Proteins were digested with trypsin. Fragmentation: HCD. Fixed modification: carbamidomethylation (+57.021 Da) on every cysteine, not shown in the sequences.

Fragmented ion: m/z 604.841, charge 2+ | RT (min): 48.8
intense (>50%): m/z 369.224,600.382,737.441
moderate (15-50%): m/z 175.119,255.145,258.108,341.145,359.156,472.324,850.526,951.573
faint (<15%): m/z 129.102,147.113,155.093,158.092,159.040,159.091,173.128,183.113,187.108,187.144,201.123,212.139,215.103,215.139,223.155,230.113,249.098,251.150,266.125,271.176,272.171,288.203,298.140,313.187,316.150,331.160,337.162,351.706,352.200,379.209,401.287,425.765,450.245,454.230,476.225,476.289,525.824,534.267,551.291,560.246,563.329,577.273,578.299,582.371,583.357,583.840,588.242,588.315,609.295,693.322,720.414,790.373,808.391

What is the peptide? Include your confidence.
[+43.0058]-DVTLHQALLR, probability 0.99

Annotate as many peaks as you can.
y1 = 175.119, y2 = 288.203, y3 = 401.287, y4 = 472.324, y5 = 600.382, y6 = 737.441, y6^2 = 369.224, y7 = 850.526, y7^2 = 425.765, y8 = 951.573, y8^2 = 476.289, y9^2 = 525.824, b1 = 159.040, b2 = 258.108, b3 = 359.156, b5 = 609.295, b7 = 808.391, y1-NH3 = 158.092, y2-NH3 = 271.176, y5-NH3 = 583.357, y6-NH3 = 720.414, b3-H2O = 341.145, b4-H2O = 454.230, a2 = 230.113, a3 = 331.160, int VT-CO = 173.128, int VT-H2O = 183.113, int TL-CO = 187.144, int VT = 201.123, int TL = 215.139, int LH-CO = 223.155, int LH = 251.150, int HQ = 266.125, int QAL = 313.187, int HQA = 337.162, int TLH = 352.200, int LHQ = 379.209, int LHQA = 450.245

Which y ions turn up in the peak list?
y1, y2, y3, y4, y5, y6, y7, y8 and y9.

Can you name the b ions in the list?
b1, b2, b3, b5 and b7.

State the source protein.
Ran guanine nucleotide release factor (RANGRF, Q9HD47), residues 121 to 130.

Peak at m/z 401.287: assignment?
Assignment for m/z 401.287: y3, i.e. the last 3 residues (LLR), charge 1+.